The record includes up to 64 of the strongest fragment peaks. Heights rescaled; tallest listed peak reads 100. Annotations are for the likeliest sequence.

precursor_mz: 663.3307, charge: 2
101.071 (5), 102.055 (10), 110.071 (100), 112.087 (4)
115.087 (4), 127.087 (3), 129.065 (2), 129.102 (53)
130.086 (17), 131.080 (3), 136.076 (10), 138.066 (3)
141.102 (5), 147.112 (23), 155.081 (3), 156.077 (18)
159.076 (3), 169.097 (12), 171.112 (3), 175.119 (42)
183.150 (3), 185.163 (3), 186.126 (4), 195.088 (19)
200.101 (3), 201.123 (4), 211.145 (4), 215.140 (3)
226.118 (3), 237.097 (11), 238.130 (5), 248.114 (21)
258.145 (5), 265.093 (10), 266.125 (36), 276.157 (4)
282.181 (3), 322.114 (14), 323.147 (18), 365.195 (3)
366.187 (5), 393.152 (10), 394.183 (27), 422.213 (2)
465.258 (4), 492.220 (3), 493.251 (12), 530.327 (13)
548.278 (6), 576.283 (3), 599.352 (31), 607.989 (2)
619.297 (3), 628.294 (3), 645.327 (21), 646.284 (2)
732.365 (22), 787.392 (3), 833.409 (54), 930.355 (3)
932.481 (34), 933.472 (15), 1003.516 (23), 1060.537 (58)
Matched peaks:
175.119 y1 +R
645.327 y5
732.365 y6 +S
833.409 y7 +T
932.481 y8 +V
1003.516 y9 +A
1060.537 y10 +G
129.065 b2 +AG
266.125 b3 +H
323.147 b4 +G
394.183 b5 +A
493.251 b6 +V
619.297 y12-NH3(2+)
248.114 b3-H2O
101.071 a2
238.130 a3
366.187 a5
465.258 a6
171.112 internal AV
195.088 internal GH
201.123 internal VT
365.195 internal HGAV
110.071 H immonium
112.087 R-NH3 immonium
Best match: AGHGAVTSP[+15.9949]QTQR
Confidence in the match: 0.40
Other possibilities: anything else [0.60]
Precursor neutral mass: 1324.647 Da

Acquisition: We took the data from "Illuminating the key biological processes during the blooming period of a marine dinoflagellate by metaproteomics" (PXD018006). The sample under study is from Prorocentrum donghaiense. Conditions of this sample: material: cells (field phytoplankton); setting: coastal sea, dinoflagellate bloom area; extract: tryptic peptides, high-pH reversed-phase fraction. Digestion was done with trypsin. Fragmentation by HCD; spectra measured on Q Exactive HF.